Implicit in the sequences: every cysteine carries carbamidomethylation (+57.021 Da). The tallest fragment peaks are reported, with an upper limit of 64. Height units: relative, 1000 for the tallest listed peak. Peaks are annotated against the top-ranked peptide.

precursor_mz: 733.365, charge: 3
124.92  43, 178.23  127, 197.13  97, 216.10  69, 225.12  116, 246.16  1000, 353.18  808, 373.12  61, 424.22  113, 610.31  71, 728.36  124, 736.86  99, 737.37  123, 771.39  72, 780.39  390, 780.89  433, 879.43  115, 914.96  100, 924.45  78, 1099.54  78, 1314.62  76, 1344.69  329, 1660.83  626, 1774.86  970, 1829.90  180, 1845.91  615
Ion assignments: 246.16 y2 +AR, 1344.69 y12, 780.39 y14++ +SQ, 1660.83 y15 +T, 1774.86 y16 +N, 1845.91 y17 +A, 225.12 b2 +(pyro)-QL, 353.18 b3 +Q, 424.22 b4 +A, 728.36 y13-NH3++, 771.39 y14-H2O++, 879.43 y16-NH3++, 197.13 a2, 1099.54 precursor++, 216.10 int NT
Plausible peptides:
1. (pyro)-QLQANTSQGEESKRPSLDAR | 90%
Mods: cyclisation to pyroglutamate on the N-terminus; Formula: C89H148N30O35; Calculated monoisotopic mass: 2197.0723 Da; Share of listed intensity explained: 80%; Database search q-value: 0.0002; From protein: RNA helicase (LOC113492699, A0A7E5VCU1); Location: 40-59; Measured neutral mass: 2197.073 Da

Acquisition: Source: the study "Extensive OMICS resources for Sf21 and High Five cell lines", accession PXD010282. The study covers Spodoptera frugiperda and Trichoplusia ni. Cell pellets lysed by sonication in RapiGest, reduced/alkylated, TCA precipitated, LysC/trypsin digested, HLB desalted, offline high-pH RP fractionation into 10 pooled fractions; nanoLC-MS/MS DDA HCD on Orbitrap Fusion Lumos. Enzyme used for proteolysis: trypsin. Multiply charged fragments may be listed at their singly charged m/z, since the data were charge-deconvoluted.